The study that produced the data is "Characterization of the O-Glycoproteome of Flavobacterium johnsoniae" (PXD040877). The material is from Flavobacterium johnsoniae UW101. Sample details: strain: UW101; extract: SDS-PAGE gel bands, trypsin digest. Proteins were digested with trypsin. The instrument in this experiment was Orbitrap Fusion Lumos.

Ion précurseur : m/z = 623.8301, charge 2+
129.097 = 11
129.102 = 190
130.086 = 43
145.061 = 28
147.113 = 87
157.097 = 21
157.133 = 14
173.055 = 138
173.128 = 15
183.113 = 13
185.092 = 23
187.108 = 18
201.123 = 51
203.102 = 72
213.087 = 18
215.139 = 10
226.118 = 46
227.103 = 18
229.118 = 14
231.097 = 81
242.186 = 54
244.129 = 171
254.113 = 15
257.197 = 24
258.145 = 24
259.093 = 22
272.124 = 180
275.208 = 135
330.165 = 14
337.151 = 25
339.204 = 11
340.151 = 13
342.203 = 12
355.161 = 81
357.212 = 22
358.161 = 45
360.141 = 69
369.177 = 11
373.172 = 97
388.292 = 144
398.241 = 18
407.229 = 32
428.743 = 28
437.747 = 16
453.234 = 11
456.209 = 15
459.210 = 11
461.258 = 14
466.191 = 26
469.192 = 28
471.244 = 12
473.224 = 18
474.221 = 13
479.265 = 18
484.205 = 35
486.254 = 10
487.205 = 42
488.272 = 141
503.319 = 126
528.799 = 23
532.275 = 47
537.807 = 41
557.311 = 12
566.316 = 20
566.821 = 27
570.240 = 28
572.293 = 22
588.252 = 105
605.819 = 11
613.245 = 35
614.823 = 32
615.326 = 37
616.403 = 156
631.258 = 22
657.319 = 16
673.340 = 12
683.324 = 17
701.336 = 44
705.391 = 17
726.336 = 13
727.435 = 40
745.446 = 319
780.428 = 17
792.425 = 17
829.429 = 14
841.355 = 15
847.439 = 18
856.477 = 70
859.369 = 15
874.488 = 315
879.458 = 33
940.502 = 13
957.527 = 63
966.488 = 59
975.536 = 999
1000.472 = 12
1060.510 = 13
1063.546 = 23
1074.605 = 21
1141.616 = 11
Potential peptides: {"DGVTEEIDLKK": 0.99}
Chemical formula: C53H91N13O21
Calculated mass: 1245.6452 Da
Error: +0.3 ppm
Matched intensity: 84%
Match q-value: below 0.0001
Taxon: Flavobacterium johnsoniae
Observed mass: 1245.646 Da
Annotation: [(147.113, "y1 +K"), (275.208, "y2 +K"), (388.292, "y3 +L"), (503.319, "y4 +D"), (616.403, "y5 +I"), (745.446, "y6 +E"), (874.488, "y7 +E"), (437.747, "y7^2+"), (975.536, "y8 +T"), (488.272, "y8^2+"), (1074.605, "y9 +V"), (537.807, "y9^2+"), (566.316, "y10^2+ +G"), (173.055, "b2 +DG"), (272.124, "b3 +V"), (373.172, "b4 +T"), (631.258, "b6 +EE"), (859.369, "b8 +ID"), (129.102, "y1-H2O"), (130.086, "y1-NH3"), (257.197, "y2-H2O"), (727.435, "y6-H2O"), (856.477, "y7-H2O"), (428.743, "y7-H2O^2+"), (957.527, "y8-H2O"), (479.265, "y8-H2O^2+"), (528.799, "y9-H2O^2+"), (557.311, "y10-H2O^2+"), (254.113, "b3-H2O"), (355.161, "b4-H2O"), (484.205, "b5-H2O"), (613.245, "b6-H2O"), (726.336, "b7-H2O"), (841.355, "b8-H2O"), (145.061, "a2"), (244.129, "a3"), (614.823, "precursor-H2O^2+"), (157.097, "int GV"), (173.128, "int VT-CO"), (183.113, "int VT-H2O"), (201.123, "int VT"), (203.102, "int TE-CO"), (213.087, "int TE-H2O"), (229.118, "int ID"), (231.097, "int TE"), (242.186, "int LK"), (258.145, "int GVT"), (259.093, "int EE"), (330.165, "int VTE"), (340.151, "int EID-H2O"), (342.203, "int IDL"), (357.212, "int DLK"), (358.161, "int EID"), (360.141, "int TEE"), (459.210, "int VTEE"), (471.244, "int EIDL"), (473.224, "int TEEI"), (487.205, "int EEID"), (566.821, "y10^2+ isotope"), (615.326, "precursor-H2O^2+ isotope")]
Another precursor seems to contribute: LAPSSSGLQPYK [z=2] - y3 407.229, y6 705.391, y7 792.425, y8 879.458, y9 966.488, y10 1063.546